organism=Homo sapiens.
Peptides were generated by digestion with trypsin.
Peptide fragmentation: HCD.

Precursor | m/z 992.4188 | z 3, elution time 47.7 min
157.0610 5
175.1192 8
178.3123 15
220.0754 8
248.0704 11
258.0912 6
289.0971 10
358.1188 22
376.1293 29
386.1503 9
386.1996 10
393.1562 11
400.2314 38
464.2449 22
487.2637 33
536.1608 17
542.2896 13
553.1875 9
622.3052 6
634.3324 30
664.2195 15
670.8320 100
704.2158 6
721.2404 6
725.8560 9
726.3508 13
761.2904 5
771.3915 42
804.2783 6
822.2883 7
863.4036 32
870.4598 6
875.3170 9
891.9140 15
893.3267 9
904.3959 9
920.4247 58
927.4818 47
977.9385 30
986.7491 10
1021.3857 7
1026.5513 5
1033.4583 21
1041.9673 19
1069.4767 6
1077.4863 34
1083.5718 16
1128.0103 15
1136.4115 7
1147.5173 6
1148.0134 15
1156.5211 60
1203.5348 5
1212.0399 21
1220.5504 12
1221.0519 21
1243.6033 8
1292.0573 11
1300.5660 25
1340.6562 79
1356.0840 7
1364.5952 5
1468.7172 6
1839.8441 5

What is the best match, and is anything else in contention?
C[Carbamidomethyl]SQC[Carbamidomethyl]QGTAQDGGPC[Carbamidomethyl]QPC[Carbamidomethyl]GVGVHFSPGAR
Probability: 99%
Not ruled out: none found

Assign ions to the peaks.
670.8320 y13++; 1340.6562 y13; 1156.5211 y23++; 920.4247 y18++; 927.4818 y9; 771.3915 y7; 400.2314 y4; 1077.4863 y21++; 487.2637 y5; 863.4036 y16++; 977.9385 y19++; 634.3324 y6; 376.1293 b3; 1300.5660 y25++; 464.2449 y9++; 358.1188 b3-H2O; 1033.4583 y20-NH3++; 1212.0399 y24-NH3++; 1221.0519 y24++ isotope; 1041.9673 y20++; 536.1608 b4; 1083.5718 y11; 891.9140 y17++; 1148.0134 y23-NH3++; 664.2195 b5; 1128.0103 y22++; 726.3508 y14-NH3++; 542.2896 y11++; 1220.5504 y24++; 248.0704 b2; 1292.0573 y25-NH3++; 386.1996 y7++; 289.0971 internal QC[Carbamidomethyl]; 986.7491 p-NH3+++; 893.3267 b8; 386.1503 internal PC[Carbamidomethyl]Q; 875.3170 b8-H2O; 725.8560 y14-H2O++; 220.0754 a2; 175.1192 y1; 1243.6033 y12; 1356.0840 y26-NH3++; 1136.4115 b10; 1021.3857 b9; 822.2883 b7; 1147.5173 y23-H2O++; 804.2783 b7-H2O; 258.0912 internal PC[Carbamidomethyl]; 870.4598 y8; 622.3052 y12++; 704.2158 b6-NH3; 1468.7172 y14; 721.2404 b6; 1364.5952 y26++; 1026.5513 y10; 1839.8441 y18

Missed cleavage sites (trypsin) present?
No missed sites.

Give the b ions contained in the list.
b2, b3, b4, b5, b6, b7, b8, b9 and b10.